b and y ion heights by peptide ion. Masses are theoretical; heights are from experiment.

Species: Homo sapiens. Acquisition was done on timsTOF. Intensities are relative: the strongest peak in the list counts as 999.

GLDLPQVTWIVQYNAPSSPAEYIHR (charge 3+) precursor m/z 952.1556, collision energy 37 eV
> 286.1397=564 "b3"
> 399.2238=999 "b4"
> 578.7909=709 "y10 2+"
> 614.3094=596 "y11 2+"
> 671.3309=790 "y12 2+"
> 723.4036=387 "b7"
> 816.8919=435 "y14 2+"
> 824.4512=628 "b8"
> 866.4261=435 "y15 2+"
> 972.4897=234 "y8"
> 1010.5306=113 "b9"
> 1016.0078=620 "y17 2+"
> 1066.5316=338 "y18 2+"
> 1156.5746=338 "y10"
> 1228.6215=588 "y21 2+"

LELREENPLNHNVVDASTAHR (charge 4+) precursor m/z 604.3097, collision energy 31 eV
> 321.6695=333 "y6 2+"
> 383.2150=309 "y3"
> 428.7172=399 "y8 2+"
> 442.7272=143 "b7 2+"
> 478.2514=583 "y9 2+"
> 484.2627=505 "y4"
> 512.3191=309 "b4"
> 535.2729=297 "y10 2+"
> 547.7957=452 "b9 2+"
> 571.2947=820 "y5"
> 604.8171=714 "b10 2+"
> 641.3617=619 "b5"
> 642.3318=59 "y6"
> 660.8238=119 "y12 2+"
> 673.3466=446 "b11 2+"
> 717.3658=422 "y13 2+"
> 730.3680=387 "b12 2+"
> 757.3588=999 "y7"
> 765.8922=708 "y14 2+"
> 770.4043=357 "b6"
> 779.9023=559 "b13 2+"
> 856.4272=494 "y8"
> 884.4472=600 "b7"
> 886.9500=226 "b15 2+"
> 887.4350=678 "y16 2+"
> 951.9563=416 "y17 2+"
> 955.4955=161 "y9"
> 965.9845=285 "b17 2+"
> 1069.5385=577 "y10"
> 1206.5974=202 "y11"
> 1208.6270=345 "b10"

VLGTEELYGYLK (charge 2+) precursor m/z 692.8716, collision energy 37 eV
> 423.2602=589 "y3"
> 480.2816=432 "y4"
> 500.2715=701 "b5"
> 629.3141=171 "b6"
> 643.3450=999 "y5"
> 756.4291=656 "y6"
> 885.4716=134 "y7"
> 1014.5142=984 "y8"
> 1115.5619=350 "y9"
> 1125.5463=455 "b10"
> 1172.5834=984 "y10"
> 1285.6675=104 "y11"

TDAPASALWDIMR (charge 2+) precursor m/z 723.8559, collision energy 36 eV
> 217.0819=735 "b2"
> 288.1190=583 "b3"
> 306.1594=567 "y2"
> 385.1718=999 "b4"
> 419.2435=527 "y3"
> 534.2704=647 "y4"
> 614.2780=503 "b7"
> 720.3497=687 "y5"
> 833.4338=72 "y6"
> 904.4709=440 "y7"
> 991.5030=567 "y8"

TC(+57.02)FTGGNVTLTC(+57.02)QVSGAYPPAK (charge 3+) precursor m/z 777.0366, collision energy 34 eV
> 639.8110=574 "y12 2+"
> 696.3530=670 "y13 2+"
> 796.4111=117 "y15 2+"
> 853.4326=999 "y16 2+"
> 889.4778=691 "y9"
> 960.9778=478 "y19 2+"
> 1034.5121=404 "y20 2+"
> 1278.6147=648 "y12"
> 1391.6987=468 "y13"

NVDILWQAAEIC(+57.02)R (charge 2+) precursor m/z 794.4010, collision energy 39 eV
> 329.1456=305 "b3"
> 442.2296=230 "b4"
> 448.2337=320 "y3"
> 555.3137=176 "b5"
> 577.2762=572 "y4"
> 648.3134=417 "y5"
> 719.3505=305 "y6"
> 741.3930=176 "b6"
> 847.4091=369 "y7"
> 940.4887=272 "b8"
> 1011.5258=128 "b9"
> 1033.4884=999 "y8"
> 1146.5724=411 "y9"

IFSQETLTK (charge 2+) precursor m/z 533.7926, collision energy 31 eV
> 261.1598=460 "b2"
> 361.2445=430 "y3"
> 462.2922=598 "y4"
> 476.2504=635 "b4"
> 591.3348=999 "y5"
> 719.3934=168 "y6"
> 806.4254=875 "y7"
> 953.4938=802 "y8"

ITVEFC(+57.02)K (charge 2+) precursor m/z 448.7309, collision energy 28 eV
> 307.1435=481 "y2"
> 443.2500=293 "b4"
> 454.2119=425 "y3"
> 583.2545=599 "y4"
> 682.3229=69 "y5"
> 750.3491=219 "b6"
> 783.3705=999 "y6"

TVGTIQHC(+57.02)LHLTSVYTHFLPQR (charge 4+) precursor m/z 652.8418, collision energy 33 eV
> 359.1925=581 "b4"
> 399.2245=283 "y6 2+"
> 400.2303=663 "y3"
> 449.7483=999 "y7 2+"
> 513.3143=634 "y4"
> 531.2800=432 "y8 2+"
> 574.2875=253 "b10 2+"
> 660.3828=224 "y5"
> 731.3961=738 "y12 2+"
> 774.4036=649 "b14 2+"
> 797.4417=313 "y6"
> 799.9255=395 "y13 2+"
> 856.4676=388 "y14 2+"
> 898.4894=276 "y7"
> 936.4829=522 "y15 2+"
> 1061.5527=89 "y8"
> 1247.6531=373 "y10"
> 1348.7008=231 "y11"

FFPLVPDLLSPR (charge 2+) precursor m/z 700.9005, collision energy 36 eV
> 392.1969=782 "b3"
> 505.2809=400 "b4"
> 585.3719=350 "y5"
> 604.3494=782 "b5"
> 797.4516=866 "y7"
> 896.5200=208 "y8"
> 1009.6041=999 "y9"
> 1106.6569=408 "y10"

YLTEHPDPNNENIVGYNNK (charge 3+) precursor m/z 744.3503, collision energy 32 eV
> 277.1547=215 "b2"
> 347.6796=311 "y6 2+"
> 375.1987=229 "y3"
> 378.2024=359 "b3"
> 461.2431=138 "y8 2+"
> 534.2433=244 "b9 2+"
> 538.2620=256 "y4"
> 582.7858=311 "y10 2+"
> 591.2647=323 "b10 2+"
> 595.2834=911 "y5"
> 644.3038=629 "b5"
> 655.7860=297 "b11 2+"
> 688.3337=167 "y12 2+"
> 694.3519=999 "y6"
> 712.8075=444 "b12 2+"
> 741.3566=165 "b6"
> 745.8472=56 "y13 2+"
> 769.3495=385 "b13 2+"
> 794.3735=112 "y14 2+"
> 807.4359=282 "y7"
> 818.8837=247 "b14 2+"
> 847.3945=188 "b15 2+"
> 856.3835=394 "b7"
> 921.4789=617 "y8"
> 977.9481=223 "y17 2+"
> 985.9476=206 "b17 2+"
> 1034.4901=112 "y18 2+"
> 1042.9690=300 "b18 2+"
> 1050.5215=65 "y9"
> 1067.4792=165 "b9"
> 1181.5222=156 "b10"
> 1310.5648=226 "b11"
> 1424.6077=123 "b12"
> 1537.6918=35 "b13"

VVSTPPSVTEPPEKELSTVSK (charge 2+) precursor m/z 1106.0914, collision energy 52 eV
> 333.2133=395 "y3"
> 484.2766=346 "b5"
> 634.3770=483 "y6"
> 668.3614=201 "b7"
> 763.4196=999 "y7"
> 767.4298=628 "b8"
> 997.5201=346 "b10"
> 1214.6627=169 "y11"
> 1343.7053=419 "y12"

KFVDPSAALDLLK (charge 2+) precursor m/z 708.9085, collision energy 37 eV
> 375.2391=261 "b3"
> 488.3079=663 "y4"
> 490.2660=999 "b4"
> 601.3920=672 "y5"
> 672.4291=401 "y6"
> 745.3879=579 "b7"
> 816.4250=392 "b8"
> 927.5510=476 "y9"
> 929.5091=607 "b9"
> 1042.5779=355 "y10"
> 1044.5360=411 "b10"
> 1157.6201=486 "b11"

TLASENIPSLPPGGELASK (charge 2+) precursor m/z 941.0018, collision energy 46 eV
> 502.2508=621 "b5"
> 547.3086=562 "y5"
> 616.2937=227 "b6"
> 729.3777=999 "b7"
> 758.4043=680 "y8"
> 855.4570=672 "y9"
> 968.5411=344 "y10"
> 1026.5466=378 "b10"
> 1152.6259=445 "y12"
> 1265.7100=243 "y13"
> 1379.7529=562 "y14"